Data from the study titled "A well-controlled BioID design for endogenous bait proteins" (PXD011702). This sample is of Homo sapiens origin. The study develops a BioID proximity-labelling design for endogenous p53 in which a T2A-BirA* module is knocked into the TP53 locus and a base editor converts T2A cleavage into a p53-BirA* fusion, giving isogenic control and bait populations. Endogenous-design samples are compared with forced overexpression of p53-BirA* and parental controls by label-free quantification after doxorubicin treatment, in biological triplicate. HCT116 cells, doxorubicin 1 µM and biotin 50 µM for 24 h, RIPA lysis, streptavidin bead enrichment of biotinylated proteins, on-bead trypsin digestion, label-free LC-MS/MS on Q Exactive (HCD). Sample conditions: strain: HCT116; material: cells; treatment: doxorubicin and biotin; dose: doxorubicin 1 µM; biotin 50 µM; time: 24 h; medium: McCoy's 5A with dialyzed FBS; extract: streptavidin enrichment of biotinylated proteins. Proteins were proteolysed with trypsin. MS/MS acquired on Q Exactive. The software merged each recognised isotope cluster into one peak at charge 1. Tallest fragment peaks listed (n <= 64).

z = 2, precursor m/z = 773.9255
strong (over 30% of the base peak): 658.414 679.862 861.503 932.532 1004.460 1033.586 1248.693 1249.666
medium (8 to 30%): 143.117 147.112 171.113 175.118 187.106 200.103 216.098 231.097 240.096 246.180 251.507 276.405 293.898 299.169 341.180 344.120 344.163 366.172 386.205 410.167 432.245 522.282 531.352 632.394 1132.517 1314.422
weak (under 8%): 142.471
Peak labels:
| m/z | ion |
|---|---|
| 147.112 | y1 |
| 246.180 | y2 |
| 531.352 | y5 |
| 632.394 | y6 |
| 861.503 | y8 |
| 932.532 | y9 |
| 1033.586 | y10 |
| 1248.693 | y12 |
| 171.113 | b2 |
| 299.169 | b3 |
| 386.205 | b4 |
| 679.862 | y13-H2O++ |
| 143.117 | a2 |
| 187.106 | int(SV) |
| 200.103 | int(AQ) |
| 216.098 | int(QS) |
Leading candidate: VAQSQTATQTSVVVK (99%)
Mods: none | Monoisotopic mass: 1545.8362 Da | Intensity explained: 55% | Backbone bonds with an ion: 10 of 14 | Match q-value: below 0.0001 | Source protein: BRCA2-interacting transcriptional repressor EMSY (EMSY, Q7Z589) | Protein positions: 873-887 | Taxon: Homo sapiens | Neutral mass: 1545.836 Da | Specificity: one end was not made by the enzyme